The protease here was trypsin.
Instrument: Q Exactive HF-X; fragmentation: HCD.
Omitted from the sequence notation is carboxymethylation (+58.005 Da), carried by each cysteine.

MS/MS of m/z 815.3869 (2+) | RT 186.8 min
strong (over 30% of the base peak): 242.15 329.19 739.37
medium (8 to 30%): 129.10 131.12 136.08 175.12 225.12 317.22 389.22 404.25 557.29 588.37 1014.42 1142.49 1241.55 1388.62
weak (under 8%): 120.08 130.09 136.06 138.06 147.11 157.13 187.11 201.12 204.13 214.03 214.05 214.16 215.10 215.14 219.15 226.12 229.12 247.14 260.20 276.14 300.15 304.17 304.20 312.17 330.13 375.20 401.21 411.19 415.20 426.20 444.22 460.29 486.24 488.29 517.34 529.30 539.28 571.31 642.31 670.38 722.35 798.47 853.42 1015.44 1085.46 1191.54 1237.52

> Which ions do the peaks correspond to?
y1 +R at 175.12; y3 +PG at 329.19; y4 +D at 444.22; y6 +PT at 642.31; y7 +P at 739.37; y8 +N at 853.42; y9 +C at 1014.42; y10 +A at 1085.46; y11 +G at 1142.49; y12 +V at 1241.55; y13 +F at 1388.62; b2 +IQ at 242.15; b3 +F at 389.22; b4 +V at 488.29; y3-NH3 at 312.17; y4-H2O at 426.20; y7-NH3 at 722.35; b2-NH3 at 225.12; a2 at 214.16; internal FV-CO at 219.15; internal FV at 247.14; internal QF at 276.14; internal FVG at 304.17; internal PPTD at 411.19; immonium F at 120.08

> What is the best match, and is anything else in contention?
1. IQFVGACNPPTDPGR, 0.99

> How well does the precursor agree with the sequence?
theoretical_mz=815.3881; error=-1.5 ppm.

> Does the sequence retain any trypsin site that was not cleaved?
No missed sites.

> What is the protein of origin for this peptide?
Cytoplasmic dynein 1 heavy chain 1 (Dync1h1, Q9JHU4, Mus musculus), residues 2704 to 2718 (not unique: other genes encoding it, 1).

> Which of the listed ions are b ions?
b2, b3 and b4.